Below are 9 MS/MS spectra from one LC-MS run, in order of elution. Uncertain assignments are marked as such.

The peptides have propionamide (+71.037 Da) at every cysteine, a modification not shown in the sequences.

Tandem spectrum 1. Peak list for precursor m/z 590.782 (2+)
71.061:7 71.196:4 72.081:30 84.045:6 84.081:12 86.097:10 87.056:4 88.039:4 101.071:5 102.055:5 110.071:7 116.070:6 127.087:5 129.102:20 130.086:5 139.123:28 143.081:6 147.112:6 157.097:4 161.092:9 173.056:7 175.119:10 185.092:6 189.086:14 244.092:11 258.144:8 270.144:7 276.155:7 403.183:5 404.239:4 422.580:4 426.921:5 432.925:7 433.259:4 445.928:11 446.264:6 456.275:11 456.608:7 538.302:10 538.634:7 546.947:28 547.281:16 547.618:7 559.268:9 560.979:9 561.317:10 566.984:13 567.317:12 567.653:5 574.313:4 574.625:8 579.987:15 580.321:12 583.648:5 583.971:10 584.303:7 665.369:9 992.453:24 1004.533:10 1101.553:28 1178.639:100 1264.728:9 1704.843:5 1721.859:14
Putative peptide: (carb)-EAIQHPADEK
Confidence: 0.40
Precursor neutral mass: 1179.549 Da
Interpreted peaks: imm E-H2O at 84.045, imm K-NH3 at 84.081, imm L/I at 86.097, imm D at 88.039, imm Q at 101.071, imm E at 102.055, imm H at 110.071, y1-H2O+ at 129.102, y1-NH3+ at 130.086, y1+ at 147.112, b1+ at 173.056, b2+ at 244.092, y2-H2O+ at 258.144, y2+ at 276.155, y5+ at 559.268

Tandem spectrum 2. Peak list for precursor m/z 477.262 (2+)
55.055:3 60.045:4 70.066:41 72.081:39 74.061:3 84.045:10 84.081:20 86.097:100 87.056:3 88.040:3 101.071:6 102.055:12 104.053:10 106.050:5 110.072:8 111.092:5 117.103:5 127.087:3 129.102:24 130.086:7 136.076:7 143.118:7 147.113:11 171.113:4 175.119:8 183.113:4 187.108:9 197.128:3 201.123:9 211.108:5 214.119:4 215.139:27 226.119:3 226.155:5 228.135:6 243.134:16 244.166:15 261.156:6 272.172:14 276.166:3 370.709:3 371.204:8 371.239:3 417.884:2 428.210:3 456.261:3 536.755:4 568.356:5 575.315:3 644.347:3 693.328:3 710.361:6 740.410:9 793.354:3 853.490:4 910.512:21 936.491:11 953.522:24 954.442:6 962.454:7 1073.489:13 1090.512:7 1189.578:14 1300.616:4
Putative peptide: (carb)-GLGDRPAPK
Confidence: 0.65
Precursor neutral mass: 952.509 Da
Interpreted peaks: imm P at 70.066, imm K-NH3 at 84.081, imm L/I at 86.097, imm D at 88.040, y1-H2O+ at 129.102, y1-NH3+ at 130.086, y1+ at 147.113, b2+ at 214.119, y2-H2O+ at 226.155, y2+ at 244.166, y5-NH3++ at 276.166, y7++ at 370.709, y5+ at 568.356, b7-NH3+ at 693.328, b7+ at 710.361, y7+ at 740.410, y8+ at 853.490, p+ at 953.522

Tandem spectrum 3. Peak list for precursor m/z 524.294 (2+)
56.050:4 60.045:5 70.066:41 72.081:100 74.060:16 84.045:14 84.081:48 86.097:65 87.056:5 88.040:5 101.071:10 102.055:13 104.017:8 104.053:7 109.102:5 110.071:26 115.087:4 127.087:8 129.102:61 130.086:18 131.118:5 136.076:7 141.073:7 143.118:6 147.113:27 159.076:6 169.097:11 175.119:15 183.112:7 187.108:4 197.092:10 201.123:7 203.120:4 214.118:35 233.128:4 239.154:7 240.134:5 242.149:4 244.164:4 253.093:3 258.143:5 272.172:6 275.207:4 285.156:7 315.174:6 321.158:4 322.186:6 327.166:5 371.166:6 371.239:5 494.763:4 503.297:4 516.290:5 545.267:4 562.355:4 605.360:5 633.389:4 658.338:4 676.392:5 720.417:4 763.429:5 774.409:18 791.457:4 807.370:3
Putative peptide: VNASASSLK(carb)K
Confidence: 0.60
Precursor neutral mass: 1046.573 Da
Interpreted peaks: imm S at 60.045, imm V at 72.081, imm K-NH3 at 84.081, imm L/I at 86.097, imm N at 87.056, y1-H2O+ at 129.102, y1-NH3+ at 130.086, y1+ at 147.113, b2-NH3+ at 197.092, b2+ at 214.118, b3+ at 285.156, y5+ at 605.360, y6+ at 676.392, y7+ at 763.429

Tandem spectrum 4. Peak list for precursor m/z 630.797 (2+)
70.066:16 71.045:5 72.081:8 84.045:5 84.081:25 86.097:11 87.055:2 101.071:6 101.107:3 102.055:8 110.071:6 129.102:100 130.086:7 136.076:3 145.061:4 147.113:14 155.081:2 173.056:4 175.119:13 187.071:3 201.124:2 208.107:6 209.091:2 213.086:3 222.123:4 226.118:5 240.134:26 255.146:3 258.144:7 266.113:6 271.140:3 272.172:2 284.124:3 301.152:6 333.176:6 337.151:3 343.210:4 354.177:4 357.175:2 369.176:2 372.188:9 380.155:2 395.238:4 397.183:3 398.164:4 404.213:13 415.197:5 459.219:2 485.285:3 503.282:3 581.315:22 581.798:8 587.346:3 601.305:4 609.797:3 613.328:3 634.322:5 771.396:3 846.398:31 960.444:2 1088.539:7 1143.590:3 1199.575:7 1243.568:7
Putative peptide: (carb)-EKNPDMVAGEK
Confidence: 0.90
Chemical formula: C51H85N15O20S | Theoretical neutral mass: 1259.5816 Da | Intensity explained: 59% | Bond coverage: 8 of 10 | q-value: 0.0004 | Precursor neutral mass: 1259.579 Da | Residues whose order the peaks leave open: P4-D5, G9-E10
Interpreted peaks: imm P at 70.066, imm V at 72.081, imm E-H2O at 84.045, imm K-NH3 at 84.081, imm N at 87.055, imm K at 101.107, imm E at 102.055, y1-H2O+ at 129.102, y1-NH3+ at 130.086, a1+ at 145.061, y1+ at 147.113, b1+ at 173.056, y2-H2O+ at 258.144, b2-NH3+ at 284.124, b2+ at 301.152, y3+ at 333.176, int(VAGE) at 357.175, b3-H2O+ at 397.183, b3-NH3+ at 398.164, y4+ at 404.213, b3+ at 415.197, y5+ at 503.282, y6+ at 634.322, y8+ at 846.398, y9+ at 960.444, y10+ at 1088.539

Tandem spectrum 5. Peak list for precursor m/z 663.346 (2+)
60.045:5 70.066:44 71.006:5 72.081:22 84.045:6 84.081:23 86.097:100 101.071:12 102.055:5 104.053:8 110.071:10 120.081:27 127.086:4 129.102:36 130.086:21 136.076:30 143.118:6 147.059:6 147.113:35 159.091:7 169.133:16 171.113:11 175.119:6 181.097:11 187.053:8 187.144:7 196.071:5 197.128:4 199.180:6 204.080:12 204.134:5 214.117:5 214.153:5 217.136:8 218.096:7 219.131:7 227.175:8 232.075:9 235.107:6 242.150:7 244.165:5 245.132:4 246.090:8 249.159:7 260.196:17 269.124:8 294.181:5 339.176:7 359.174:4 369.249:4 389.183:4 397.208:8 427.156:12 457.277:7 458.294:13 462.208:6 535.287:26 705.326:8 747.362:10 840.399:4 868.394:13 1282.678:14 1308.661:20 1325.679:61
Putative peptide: (carb)-RFDVSGYPTLK
Confidence: 0.40
Other candidates: (carb)-RFDVSGYPTIK, probability 0.40
The I/L forms fit the peaks equally well.
Precursor neutral mass: 1324.677 Da
Interpreted peaks (top candidate): imm S at 60.045, imm P at 70.066, imm V at 72.081, imm K-NH3 at 84.081, imm L/I at 86.097, imm F at 120.081, y1-H2O+ at 129.102, y1-NH3+ at 130.086, imm Y at 136.076, y1+ at 147.113, y2+ at 260.196, y4+ at 458.294, b3+ at 462.208, b6+ at 705.326, a7+ at 840.399, b7+ at 868.394, p+ at 1325.679

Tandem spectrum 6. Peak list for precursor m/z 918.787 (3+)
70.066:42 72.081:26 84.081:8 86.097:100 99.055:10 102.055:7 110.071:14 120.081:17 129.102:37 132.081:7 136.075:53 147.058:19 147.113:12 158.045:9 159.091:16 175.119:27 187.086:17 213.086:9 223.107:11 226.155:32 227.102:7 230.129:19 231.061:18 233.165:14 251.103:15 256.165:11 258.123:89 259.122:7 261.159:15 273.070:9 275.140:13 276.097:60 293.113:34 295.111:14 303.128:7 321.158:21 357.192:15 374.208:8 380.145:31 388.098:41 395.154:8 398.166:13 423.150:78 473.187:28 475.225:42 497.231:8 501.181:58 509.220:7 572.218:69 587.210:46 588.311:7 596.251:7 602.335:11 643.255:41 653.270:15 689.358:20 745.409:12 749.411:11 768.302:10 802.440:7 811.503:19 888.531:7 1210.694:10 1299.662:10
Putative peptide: AWVWNTHADFADECPKPELLAIR at M+1
Confidence: 0.50
Precursor neutral mass: 2753.339 Da (M+1 peak)
Interpreted peaks: imm P at 70.066, imm V at 72.081, imm K-NH3 at 84.081, imm L/I at 86.097, imm E at 102.055, imm H at 110.071, imm F at 120.081, imm W at 159.091, y1+ at 175.119, a2+ at 230.129, b2+ at 258.123, b3+ at 357.192, y7+ at 811.503, y10+ at 1210.694

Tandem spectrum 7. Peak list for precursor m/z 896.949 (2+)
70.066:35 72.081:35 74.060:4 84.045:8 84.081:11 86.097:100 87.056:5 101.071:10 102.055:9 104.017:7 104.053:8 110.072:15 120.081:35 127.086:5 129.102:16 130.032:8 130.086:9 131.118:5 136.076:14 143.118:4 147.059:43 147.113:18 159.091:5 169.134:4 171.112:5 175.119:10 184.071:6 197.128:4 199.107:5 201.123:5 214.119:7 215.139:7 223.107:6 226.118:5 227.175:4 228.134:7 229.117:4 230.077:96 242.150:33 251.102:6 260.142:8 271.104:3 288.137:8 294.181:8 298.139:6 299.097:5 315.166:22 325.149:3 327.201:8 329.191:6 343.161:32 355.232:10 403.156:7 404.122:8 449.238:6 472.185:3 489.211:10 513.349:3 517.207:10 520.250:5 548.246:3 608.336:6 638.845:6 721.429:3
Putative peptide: NN(deam)LCPSGSNIISNLFK
Confidence: 0.35
Other candidates: N(deam)NLCPSGSNIISNLFK, probability 0.25
Positional isomers that this scan does not fully resolve.
Precursor neutral mass: 1791.883 Da
Interpreted peaks (top candidate): imm P at 70.066, imm K-NH3 at 84.081, imm L/I at 86.097, a1+ at 87.056, imm F at 120.081, y1-H2O+ at 129.102, y1-NH3+ at 130.086, y1+ at 147.113, int(IS) at 201.123, int(II) at 227.175, int(NI) at 228.134, int(N(deam)L) at 229.117, b2+ at 230.077, int(LC-CO) at 260.142, int(LC) at 288.137, y2+ at 294.181, a3+ at 315.166, b3-H2O+ at 325.149, b3+ at 343.161, a4+ at 489.211, b4+ at 517.207, y5+ at 608.336, y12++ at 638.845, y6+ at 721.429

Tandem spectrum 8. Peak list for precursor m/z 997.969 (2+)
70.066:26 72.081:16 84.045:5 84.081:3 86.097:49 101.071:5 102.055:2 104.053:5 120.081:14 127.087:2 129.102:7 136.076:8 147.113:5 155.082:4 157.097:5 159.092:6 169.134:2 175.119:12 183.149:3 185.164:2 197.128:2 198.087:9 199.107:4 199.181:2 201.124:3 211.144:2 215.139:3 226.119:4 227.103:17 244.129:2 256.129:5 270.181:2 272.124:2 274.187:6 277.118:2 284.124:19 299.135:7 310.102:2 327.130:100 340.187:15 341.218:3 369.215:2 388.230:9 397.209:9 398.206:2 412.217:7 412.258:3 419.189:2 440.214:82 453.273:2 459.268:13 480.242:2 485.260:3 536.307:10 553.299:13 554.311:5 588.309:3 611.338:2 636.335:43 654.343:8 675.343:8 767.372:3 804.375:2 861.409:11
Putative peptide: (carb)-GPELLTM(ox)WFGESEANVR
Confidence: 0.90
Chemical formula: C87H131N23O29S | Theoretical neutral mass: 1993.9204 Da | Intensity explained: 78% | Bond coverage: 12 of 16 | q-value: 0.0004 | Precursor neutral mass: 1993.923 Da | Residues whose order the peaks leave open: G1-P2, M7-F9, G10-E11
Interpreted peaks: imm P at 70.066, imm V at 72.081, imm E-H2O at 84.045, imm L/I at 86.097, imm E at 102.055, imm M at 104.053, imm F at 120.081, imm W at 159.092, y1+ at 175.119, int(LT-H2O) at 197.128, b2+ at 198.087, int(PE-CO) at 199.107, int(LT) at 215.139, int(PE) at 227.103, y2+ at 274.187, a3+ at 299.135, b3+ at 327.130, int(PEL) at 340.187, y3+ at 388.230, a4+ at 412.217, b4+ at 440.214, int(PELL) at 453.273, y4+ at 459.268, b5+ at 553.299, y5+ at 588.309, b6-H2O+ at 636.335, b6+ at 654.343, y6+ at 675.343, y8+ at 861.409

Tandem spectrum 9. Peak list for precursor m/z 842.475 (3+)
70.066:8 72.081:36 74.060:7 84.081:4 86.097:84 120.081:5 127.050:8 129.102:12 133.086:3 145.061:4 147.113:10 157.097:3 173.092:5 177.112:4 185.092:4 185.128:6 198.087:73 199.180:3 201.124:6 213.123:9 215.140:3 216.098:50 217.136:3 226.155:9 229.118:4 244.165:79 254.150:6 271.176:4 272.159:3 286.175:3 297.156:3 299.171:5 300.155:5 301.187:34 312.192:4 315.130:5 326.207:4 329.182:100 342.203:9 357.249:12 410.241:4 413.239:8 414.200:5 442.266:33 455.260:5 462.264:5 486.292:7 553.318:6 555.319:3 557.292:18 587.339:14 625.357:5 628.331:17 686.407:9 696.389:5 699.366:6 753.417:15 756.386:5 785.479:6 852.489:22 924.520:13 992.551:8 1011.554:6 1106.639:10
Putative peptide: (carb)-TALLDAAGVASLLTTAEVVVTEIPK
Confidence: 0.90
Chemical formula: C112H193N27O38 | Theoretical neutral mass: 2524.4000 Da | Intensity explained: 81% | Bond coverage: 15 of 24 | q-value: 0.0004 | Precursor neutral mass: 2524.403 Da | Residues whose order the peaks leave open: V9-V18
Interpreted peaks: imm P at 70.066, imm V at 72.081, y1++ at 74.060, imm K-NH3 at 84.081, imm L/I at 86.097, y1-H2O+ at 129.102, b1+ at 145.061, y1+ at 147.113, int(GV) at 157.097, int(TA) at 173.092, int(AL) at 185.128, b2-H2O+ at 198.087, int(SL) at 201.124, int(LT) at 215.140, b2+ at 216.098, y2-H2O+ at 226.155, int(LD) at 229.118, y2+ at 244.165, int(ASL-H2O) at 254.150, int(ASL) at 272.159, int(AAGV) at 299.171, int(LDA) at 300.155, a3+ at 301.187, int(DAAG) at 315.130, b3+ at 329.182, int(LLD) at 342.203, y3+ at 357.249, int(ALLD) at 413.239, b4+ at 442.266, y4+ at 486.292, b5+ at 557.292, y5+ at 587.339, b6+ at 628.331, y6+ at 686.407, b7+ at 699.366, b8+ at 756.386, y7+ at 785.479

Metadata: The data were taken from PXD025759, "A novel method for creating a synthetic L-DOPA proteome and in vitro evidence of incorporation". The sample comes from Homo sapiens. Proof-of-concept study creating L-DOPA-containing peptides by enzymatic tyrosinase conversion of a whole-proteome digest, to support detection of L-DOPA misincorporation into proteins. A pooled digest of untreated SH-SY5Y neuroblastoma cells was analysed unconverted and after tyrosinase conversion at three enzyme-to-peptide ratios. The peptides result from digestion with trypsin. MS instrument: Q Exactive.